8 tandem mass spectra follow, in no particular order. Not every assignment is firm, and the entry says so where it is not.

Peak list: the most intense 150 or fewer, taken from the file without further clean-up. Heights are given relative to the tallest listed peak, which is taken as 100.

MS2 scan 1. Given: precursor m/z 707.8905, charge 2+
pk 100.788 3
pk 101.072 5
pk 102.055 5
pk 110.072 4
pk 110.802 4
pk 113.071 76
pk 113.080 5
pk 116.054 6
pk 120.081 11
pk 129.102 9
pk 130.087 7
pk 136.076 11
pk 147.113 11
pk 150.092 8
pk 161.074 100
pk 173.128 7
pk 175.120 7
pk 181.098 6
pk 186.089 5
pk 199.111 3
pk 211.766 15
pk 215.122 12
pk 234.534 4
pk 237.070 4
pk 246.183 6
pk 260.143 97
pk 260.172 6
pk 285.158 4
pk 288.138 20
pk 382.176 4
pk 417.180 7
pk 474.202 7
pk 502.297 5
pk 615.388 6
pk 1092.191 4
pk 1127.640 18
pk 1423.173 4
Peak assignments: 147.113 y1 +K, 246.183 y2 +V, 502.297 y5 +ANA, 615.388 y6 +L, 1127.640 y11, 288.138 b2 +[Carbamidomethyl]-MV, 417.180 b3 +E, 474.202 b4 +G, 129.102 y1-18, 130.087 y1-17, 161.074 a1, 260.143 a2, 186.089 int. AN, 285.158 int. NAV, 102.055 imm E
Putative peptide: [Carbamidomethyl]-MVEGVNILANAVK
ID confidence: likely, 70%
Measured neutral mass: 1413.766 Da

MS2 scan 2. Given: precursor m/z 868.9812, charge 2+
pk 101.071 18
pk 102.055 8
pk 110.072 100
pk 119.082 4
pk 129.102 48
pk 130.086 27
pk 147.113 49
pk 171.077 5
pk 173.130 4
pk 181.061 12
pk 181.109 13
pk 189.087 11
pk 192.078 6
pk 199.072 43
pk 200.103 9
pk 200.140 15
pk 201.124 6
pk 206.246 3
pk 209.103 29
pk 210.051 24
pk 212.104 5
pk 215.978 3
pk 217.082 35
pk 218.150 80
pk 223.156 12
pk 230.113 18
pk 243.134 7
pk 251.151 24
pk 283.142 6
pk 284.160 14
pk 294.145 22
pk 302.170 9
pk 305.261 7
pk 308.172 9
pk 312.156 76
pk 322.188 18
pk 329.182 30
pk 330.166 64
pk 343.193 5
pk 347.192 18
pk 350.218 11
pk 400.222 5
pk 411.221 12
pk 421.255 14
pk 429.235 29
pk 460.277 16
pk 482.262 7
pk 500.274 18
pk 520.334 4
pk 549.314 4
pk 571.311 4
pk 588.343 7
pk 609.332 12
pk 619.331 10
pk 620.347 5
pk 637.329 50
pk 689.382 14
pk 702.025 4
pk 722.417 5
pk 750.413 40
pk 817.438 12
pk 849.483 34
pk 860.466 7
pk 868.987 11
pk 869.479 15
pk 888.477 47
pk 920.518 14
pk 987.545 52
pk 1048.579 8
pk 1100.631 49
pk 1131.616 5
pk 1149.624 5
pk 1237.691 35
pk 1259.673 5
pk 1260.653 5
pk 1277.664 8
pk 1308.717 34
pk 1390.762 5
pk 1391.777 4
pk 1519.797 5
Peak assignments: 147.113 y1 +K, 218.150 y2 +A, 347.192 y3 +E, 460.277 y4 +L, 689.382 y6 +TQ, 817.438 y7 +Q, 888.477 y8 +A, 987.545 y9 +V, 1100.631 y10 +L, 1237.691 y11 +H, 1308.717 y12 +A, 217.082 b2 +[Acetyl]-SS, 330.166 b3 +L, 429.235 b4 +V, 500.274 b5 +A, 637.329 b6 +H, 750.413 b7 +L, 849.483 b8 +V, 920.518 b9 +A, 1048.579 b10 +Q, 1149.624 b11 +T, 1390.762 b13 +QL, 1519.797 b14 +E, 129.102 y1-18, 130.086 y1-17, 200.140 y2-18, 201.124 y2-17, 329.182 y3-18, 571.311 y5-17, 199.072 b2-18, 312.156 b3-18, 411.221 b4-18, 482.262 b5-18, 1131.616 b11-18, 1259.673 b12-18, 1260.653 b12-17, 102.055 a1, 189.087 a2, 302.170 a3, 609.332 a6, 722.417 a7, 860.466 parent-17^2, 181.109 int. AH-28, 200.103 int. AQ, 209.103 int. AH, 212.104 int. QT-18, 223.156 int. HL-28, 230.113 int. QT, 243.134 int. LE, 251.151 int. HL, 308.172 int. VAH, 322.188 int. AHL, 350.218 int. HLV, 421.255 int. LVAH, 101.071 imm Q, 110.072 imm H, 1391.777 b13 13C
Putative peptide: [Acetyl]-SSLVAHLVAQTQLEAK
ID confidence: very likely, 85%
Modifications: acetylation on the N-terminus; Backbone bonds with an ion: 14 of 15; Protein: DNA-binding protein (H16_B1248, Q0K1T6); Measured neutral mass: 1735.948 Da

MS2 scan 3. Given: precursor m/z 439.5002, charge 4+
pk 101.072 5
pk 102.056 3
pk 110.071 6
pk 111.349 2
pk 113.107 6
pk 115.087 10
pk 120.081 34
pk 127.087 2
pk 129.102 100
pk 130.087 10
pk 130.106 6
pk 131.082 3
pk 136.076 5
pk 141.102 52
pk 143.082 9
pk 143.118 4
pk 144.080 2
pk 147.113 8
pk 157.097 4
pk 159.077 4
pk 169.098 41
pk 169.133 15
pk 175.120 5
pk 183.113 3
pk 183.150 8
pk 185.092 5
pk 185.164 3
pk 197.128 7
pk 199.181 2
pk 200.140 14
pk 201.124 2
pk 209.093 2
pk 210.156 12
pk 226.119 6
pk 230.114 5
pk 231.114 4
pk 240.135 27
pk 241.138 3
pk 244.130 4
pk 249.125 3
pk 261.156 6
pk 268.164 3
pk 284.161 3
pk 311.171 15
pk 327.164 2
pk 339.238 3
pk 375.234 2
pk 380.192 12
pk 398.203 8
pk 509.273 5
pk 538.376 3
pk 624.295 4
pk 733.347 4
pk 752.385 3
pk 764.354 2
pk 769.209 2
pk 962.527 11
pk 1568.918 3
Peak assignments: 147.113 y1 +K, 261.156 y2 +N, 131.082 y2^2, 509.273 y4 +TF, 624.295 y5 +D, 962.527 y8 +PLK, 169.098 b2 +[Delta:H(2)C(2)]-AA, 240.135 b3 +A, 311.171 b4 +A, 398.203 b5 +S, 129.102 y1-18, 130.087 y1-17, 244.130 y2-17, 380.192 b5-18, 141.102 a2, 115.087 int. AA-28, 143.082 int. AA, 157.097 int. SP-28, 159.077 int. AS, 169.133 int. PV-28, 185.092 int. SP, 197.128 int. PV, 200.140 int. AK, 230.114 int. AAS, 231.114 int. TF-18, 249.125 int. TF, 268.164 int. PVA, 284.161 int. SPV, 327.164 int. AASP, 339.238 int. KPL, 120.081 imm F, 130.106 y1-18 13C, 241.138 b3 13C
Putative peptide: [Delta:H(2)C(2)]-AAAASPVAKPLKDTFNK
ID confidence: very likely, 90%
Modifications: an acetaldehyde adduct on the N-terminus; Backbone bonds with an ion: 9 of 16; Protein: DNA-binding protein (PHG287, Q7WX55); Measured neutral mass: 1753.972 Da

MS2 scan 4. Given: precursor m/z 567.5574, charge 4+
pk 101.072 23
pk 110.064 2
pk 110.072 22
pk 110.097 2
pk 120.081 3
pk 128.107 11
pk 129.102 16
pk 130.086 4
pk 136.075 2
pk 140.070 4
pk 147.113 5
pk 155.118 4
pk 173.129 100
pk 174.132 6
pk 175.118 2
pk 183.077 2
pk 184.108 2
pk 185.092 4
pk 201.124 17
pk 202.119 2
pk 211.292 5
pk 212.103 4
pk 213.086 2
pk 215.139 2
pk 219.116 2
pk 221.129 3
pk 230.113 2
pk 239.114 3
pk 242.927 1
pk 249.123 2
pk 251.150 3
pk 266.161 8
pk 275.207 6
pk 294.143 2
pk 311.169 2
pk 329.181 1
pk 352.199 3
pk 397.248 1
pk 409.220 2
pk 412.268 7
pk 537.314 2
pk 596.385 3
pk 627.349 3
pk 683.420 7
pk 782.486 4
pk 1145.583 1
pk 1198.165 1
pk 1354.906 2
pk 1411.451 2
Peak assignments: 147.113 y1 +K, 275.207 y2 +K, 412.268 y3 +H, 596.385 y5 +AI, 683.420 y6 +S, 782.486 y7 +V, 201.124 b2 +TV, 329.181 b3 +Q, 129.102 y1-18, 130.086 y1-17, 311.169 b3-18, 173.129 a2, 202.119 int. QT-28, 212.103 int. QT-18, 215.139 int. LT, 230.113 int. QT, 239.114 int. TH, 251.150 int. HL, 266.161 int. HK, 352.199 int. LTH, 409.220 int. SAIH, 101.072 imm Q, 110.072 imm H, 174.132 a2 13C
Putative peptide: TVQTVLTHLEN[Deamidated]TM[Oxidation]VSAIHKK
ID confidence: very likely, 90%
Modifications: deamidation on N11 and oxidation on M13; Backbone bonds with an ion: 8 of 19; Protein: DNA-binding protein (PHG287, Q7WX55); Measured neutral mass: 2266.200 Da

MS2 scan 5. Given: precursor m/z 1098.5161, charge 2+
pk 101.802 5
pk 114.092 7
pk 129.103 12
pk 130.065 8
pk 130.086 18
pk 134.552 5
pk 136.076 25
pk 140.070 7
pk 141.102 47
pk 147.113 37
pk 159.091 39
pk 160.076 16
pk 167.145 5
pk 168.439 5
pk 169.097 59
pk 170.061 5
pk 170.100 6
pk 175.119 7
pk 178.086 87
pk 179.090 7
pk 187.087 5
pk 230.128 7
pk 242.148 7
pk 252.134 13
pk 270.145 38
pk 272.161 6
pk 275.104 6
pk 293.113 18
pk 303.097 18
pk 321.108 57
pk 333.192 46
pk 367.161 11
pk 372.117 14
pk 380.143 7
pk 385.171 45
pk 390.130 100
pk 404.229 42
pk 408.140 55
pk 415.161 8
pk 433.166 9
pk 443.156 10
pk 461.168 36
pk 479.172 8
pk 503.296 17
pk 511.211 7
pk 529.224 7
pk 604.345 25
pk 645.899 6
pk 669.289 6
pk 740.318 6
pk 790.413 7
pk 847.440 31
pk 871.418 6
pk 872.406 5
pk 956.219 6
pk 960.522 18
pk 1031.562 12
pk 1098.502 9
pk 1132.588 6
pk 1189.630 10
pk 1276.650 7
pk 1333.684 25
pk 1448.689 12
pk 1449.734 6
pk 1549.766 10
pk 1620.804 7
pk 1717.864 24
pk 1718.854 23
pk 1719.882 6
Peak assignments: 147.113 y1 +K, 333.192 y2 +W, 404.229 y3 +A, 503.296 y4 +V, 604.345 y5 +T, 790.413 y6 +W, 847.440 y7 +G, 960.522 y8 +L, 1031.562 y9 +A, 1189.630 y11 +GT, 1276.650 y12 +S, 1333.684 y13 +G, 1448.689 y14 +D, 1549.766 y15 +T, 1620.804 y16 +A, 1717.864 y17 +P, 321.108 b2 +[Acetyl]-YD, 408.140 b3 +S, 479.172 b4 +A, 129.103 y1-18, 130.086 y1-17, 303.097 b2-18, 390.130 b3-18, 461.168 b4-18, 178.086 a1, 293.113 a2, 380.143 a3, 141.102 int. AP-28, 169.097 int. AP, 242.148 int. ALG, 252.134 int. PAT-18, 270.145 int. PAT, 272.161 int. TVA, 385.171 int. PATD, 529.224 int. PATDGS, 136.076 imm Y, 159.091 imm W, 170.100 int. AP 13C, 179.090 a1 13C, 1718.854 y17 13C
Putative peptide: [Acetyl]-YDSAPATDGSGTALGWTVAWK
ID confidence: very likely, 85%
Modifications: acetylation on the N-terminus; Backbone bonds with an ion: 18 of 20; Protein: Streptavidin (P22629); Measured neutral mass: 2195.018 Da

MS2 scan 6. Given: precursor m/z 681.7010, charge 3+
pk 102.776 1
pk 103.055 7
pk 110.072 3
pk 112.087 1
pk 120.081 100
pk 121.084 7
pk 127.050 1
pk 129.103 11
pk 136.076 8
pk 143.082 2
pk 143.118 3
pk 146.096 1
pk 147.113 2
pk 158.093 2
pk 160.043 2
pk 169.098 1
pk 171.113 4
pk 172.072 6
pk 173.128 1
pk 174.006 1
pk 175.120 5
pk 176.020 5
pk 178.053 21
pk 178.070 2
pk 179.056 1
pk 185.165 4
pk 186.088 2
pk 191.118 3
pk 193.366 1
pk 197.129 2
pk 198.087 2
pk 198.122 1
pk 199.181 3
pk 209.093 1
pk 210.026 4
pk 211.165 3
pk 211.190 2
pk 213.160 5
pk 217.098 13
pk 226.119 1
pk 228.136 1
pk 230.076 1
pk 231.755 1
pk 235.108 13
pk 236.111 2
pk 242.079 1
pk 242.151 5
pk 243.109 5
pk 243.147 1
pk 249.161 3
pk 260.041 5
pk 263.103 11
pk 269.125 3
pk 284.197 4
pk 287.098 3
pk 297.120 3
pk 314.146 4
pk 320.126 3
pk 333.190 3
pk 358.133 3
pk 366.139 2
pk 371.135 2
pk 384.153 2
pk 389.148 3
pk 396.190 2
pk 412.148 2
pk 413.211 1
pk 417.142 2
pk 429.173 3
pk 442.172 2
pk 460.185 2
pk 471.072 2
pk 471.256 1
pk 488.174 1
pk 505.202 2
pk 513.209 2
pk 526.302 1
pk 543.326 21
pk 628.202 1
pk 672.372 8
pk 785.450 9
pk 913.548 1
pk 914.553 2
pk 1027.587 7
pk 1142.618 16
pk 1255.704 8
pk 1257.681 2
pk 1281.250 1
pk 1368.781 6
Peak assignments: 175.120 y1 +R, 333.190 y3 +GT, 543.326 y5 +PI, 672.372 y6 +E, 785.450 y7 +L, 913.548 y8 +K, 1027.587 y9 +N, 1142.618 y10 +N[Deamidated], 1255.704 y11 +L, 1368.781 y12 +L, 263.103 b2 +FD, 320.126 b3 +G, 505.202 b5 +NA, 158.093 y1-17, 526.302 y5-17, 417.142 b4-17, 488.174 b5-17, 235.108 a2, 143.082 int. AA, 143.118 int. AV-28, 171.113 int. AV, 172.072 int. GN, 185.165 int. VL-28, 186.088 int. NA, 213.160 int. VL, 230.076 int. N[Deamidated]N, 242.151 int. AAV, 243.109 int. GNA, 243.147 int. NK, 284.197 int. AVL, 287.098 int. DGN, 314.146 int. GNAA, 471.256 int. LN[Deamidated]NK, 112.087 imm R-17, 120.081 imm F, 121.084 imm F 13C, 236.111 a2 13C, 914.553 y8 13C
Putative peptide: FDGNAAVLLN[Deamidated]NKLEPIGTR
ID confidence: very likely, 95%
Next best: FDGNAAVLLNN[Deamidated]KLEPIGTR, long shot, 5%
Modifications: deamidation on N10; Backbone bonds with an ion: 13 of 18; Protein: Large ribosomal subunit protein uL14 (rplN, Q0K629); Measured neutral mass: 2042.081 Da

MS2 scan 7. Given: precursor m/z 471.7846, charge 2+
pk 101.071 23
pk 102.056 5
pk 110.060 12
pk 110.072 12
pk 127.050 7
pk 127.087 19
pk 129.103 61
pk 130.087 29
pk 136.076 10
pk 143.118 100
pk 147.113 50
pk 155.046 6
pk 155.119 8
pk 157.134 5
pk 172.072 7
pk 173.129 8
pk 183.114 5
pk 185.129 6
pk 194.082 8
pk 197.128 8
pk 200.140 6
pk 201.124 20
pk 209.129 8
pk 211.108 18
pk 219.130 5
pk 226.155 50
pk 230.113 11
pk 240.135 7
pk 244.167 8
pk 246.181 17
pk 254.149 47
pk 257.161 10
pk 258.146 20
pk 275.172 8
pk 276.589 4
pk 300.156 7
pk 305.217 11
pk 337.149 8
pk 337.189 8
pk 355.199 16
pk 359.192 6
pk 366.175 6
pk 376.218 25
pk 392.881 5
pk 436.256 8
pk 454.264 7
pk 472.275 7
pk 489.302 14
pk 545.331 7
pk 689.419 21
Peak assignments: 147.113 y1 +K, 275.172 y2 +Q, 376.218 y3 +T, 489.302 y4 +L, 689.419 y6 +TV, 254.149 b2 +[Delta:H(2)C(2)]-VQ, 355.199 b3 +T, 454.264 b4 +V, 129.103 y1-18, 130.087 y1-17, 257.161 y2-18, 258.146 y2-17, 359.192 y3-17, 337.189 b3-18, 436.256 b4-18, 226.155 a2, 101.071 imm Q
Putative peptide: [Delta:H(2)C(2)]-VQTVLTQK
ID confidence: very likely, 90%
Modifications: an acetaldehyde adduct on the N-terminus; Backbone bonds with an ion: 6 of 7; Protein: Large ribosomal subunit protein uL29 (rpmC, Q0K627); Measured neutral mass: 941.555 Da

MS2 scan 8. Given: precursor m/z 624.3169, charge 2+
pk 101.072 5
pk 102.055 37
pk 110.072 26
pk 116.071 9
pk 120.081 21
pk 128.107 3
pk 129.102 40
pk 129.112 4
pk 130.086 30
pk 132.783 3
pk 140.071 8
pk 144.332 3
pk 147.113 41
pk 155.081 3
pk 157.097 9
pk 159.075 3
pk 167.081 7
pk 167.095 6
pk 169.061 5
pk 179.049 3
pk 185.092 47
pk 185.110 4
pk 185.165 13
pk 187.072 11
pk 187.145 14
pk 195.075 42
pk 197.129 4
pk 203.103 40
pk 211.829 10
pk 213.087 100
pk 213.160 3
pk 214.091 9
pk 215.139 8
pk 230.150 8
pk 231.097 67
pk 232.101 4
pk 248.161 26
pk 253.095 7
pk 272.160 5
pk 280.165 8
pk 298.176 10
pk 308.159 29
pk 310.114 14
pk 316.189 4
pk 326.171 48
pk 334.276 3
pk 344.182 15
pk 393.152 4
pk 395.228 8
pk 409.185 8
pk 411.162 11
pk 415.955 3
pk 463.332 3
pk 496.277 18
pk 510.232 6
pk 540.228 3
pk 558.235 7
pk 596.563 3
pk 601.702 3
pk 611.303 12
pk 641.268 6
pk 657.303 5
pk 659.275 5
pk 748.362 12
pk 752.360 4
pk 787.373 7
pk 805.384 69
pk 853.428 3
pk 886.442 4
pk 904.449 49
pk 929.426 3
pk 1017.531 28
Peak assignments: 147.113 y1 +K, 248.161 y2 +T, 395.228 y3 +F, 496.277 y4 +T, 611.303 y5 +D, 748.362 y6 +H, 805.384 y7 +G, 904.449 y8 +V, 1017.531 y9 +L, 231.097 b2 +[Acetyl]-ST, 344.182 b3 +L, 752.360 b7, 129.102 y1-18, 130.086 y1-17, 230.150 y2-18, 787.373 y7-18, 886.442 y8-18, 213.087 b2-18, 326.171 b3-18, 102.055 a1, 203.103 a2, 316.189 a3, 157.097 int. VG, 185.165 int. LV-28, 187.145 int. TL-28, 197.129 int. TL-18, 213.160 int. LV, 215.139 int. TL, 253.095 int. HD, 310.114 int. GHD, 409.185 int. VGHD, 411.162 int. GHDT, 110.072 imm H, 120.081 imm F, 214.091 b2-18 13C, 232.101 b2 13C
Putative peptide: [Acetyl]-STLVGHDTFTK
ID confidence: very likely, 85%
Modifications: acetylation on the N-terminus; Backbone bonds with an ion: 9 of 10; Protein: Streptavidin (P22629); Measured neutral mass: 1246.619 Da

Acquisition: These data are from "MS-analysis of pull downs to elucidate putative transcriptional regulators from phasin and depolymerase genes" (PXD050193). In terms of species, the sample is from Cupriavidus necator H16. Promoter pull-down assays with crude protein extracts of a Ralstonia eutropha (Cupriavidus necator) H16-derived PHA copolymer-producing strain were used to find putative transcriptional regulators of the phasin gene phaP1 and the depolymerase genes phaZ3 and phaZ5. Extracts came from the growth phase (24 h, basal PHA) and the PHA-accumulation phase (72 h) on canola oil. Biotinylated promoter DNA on streptavidin magnetic beads pulled down proteins from French-press lysates. Eluates were separated by SDS-PAGE, then in-gel reduced, alkylated and trypsin-digested, and desalted on C18 StageTips. Analysis used a 50 cm C18 nanoLC column on a Q Exactive HF, DDA top10 HCD. The protease used was trypsin. Acquired on Q Exactive HF. Fragment peaks have been charge-reduced to 1+ wherever their charge could be determined.